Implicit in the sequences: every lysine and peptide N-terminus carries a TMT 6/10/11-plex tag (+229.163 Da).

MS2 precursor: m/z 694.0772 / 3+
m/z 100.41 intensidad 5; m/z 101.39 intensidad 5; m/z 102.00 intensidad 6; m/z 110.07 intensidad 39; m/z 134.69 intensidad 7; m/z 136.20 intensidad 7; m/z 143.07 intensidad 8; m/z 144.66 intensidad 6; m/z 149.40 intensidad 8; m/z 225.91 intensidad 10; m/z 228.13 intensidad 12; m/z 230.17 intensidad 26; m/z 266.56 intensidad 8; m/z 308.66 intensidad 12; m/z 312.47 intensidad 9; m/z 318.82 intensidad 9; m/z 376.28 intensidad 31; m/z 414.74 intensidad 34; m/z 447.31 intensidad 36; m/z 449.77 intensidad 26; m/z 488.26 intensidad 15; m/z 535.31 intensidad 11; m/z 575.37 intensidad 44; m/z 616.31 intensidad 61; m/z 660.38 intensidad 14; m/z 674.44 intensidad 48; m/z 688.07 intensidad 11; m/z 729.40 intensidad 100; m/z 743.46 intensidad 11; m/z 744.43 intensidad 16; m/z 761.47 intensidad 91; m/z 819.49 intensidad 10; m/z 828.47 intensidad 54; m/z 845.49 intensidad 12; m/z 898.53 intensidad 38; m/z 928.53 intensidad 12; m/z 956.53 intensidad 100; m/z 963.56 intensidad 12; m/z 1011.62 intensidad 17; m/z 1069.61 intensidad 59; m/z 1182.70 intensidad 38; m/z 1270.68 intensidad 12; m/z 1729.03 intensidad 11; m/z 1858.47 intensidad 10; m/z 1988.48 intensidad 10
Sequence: EEQIVQLLHSVQAK [0.99]
Calculated mass: 2079.2094 Da
Precursor mass error: +0.2 ppm
Backbone bonds with an ion: 12 of 13
Observed mass: 2079.210 Da
Stretches of unproven order: E1-E2
Peaks accounted for: imm(H) = 110.07, VQ internal = 228.13, whole tag = 230.17, y1 = 376.28, y2 = 447.31, y6^2 = 449.77, b2 = 488.26, y3 = 575.37, b3 = 616.31, b9^2 = 660.38, y4 = 674.44, p-H2O^3 = 688.07, b4 = 729.40, y5-H2O = 743.46, b11-H2O^2 = 744.43, y5 = 761.47, b5 = 828.47, y6 = 898.53, a6 = 928.53, b6 = 956.53, y7 = 1011.62, b7 = 1069.61, b8 = 1182.70

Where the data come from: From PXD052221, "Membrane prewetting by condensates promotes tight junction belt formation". Sample: Canis lupus familiaris. Sample details: strain: MDCK-II. The proteins were cleaved with trypsin. Spectrometer: Orbitrap Fusion Lumos.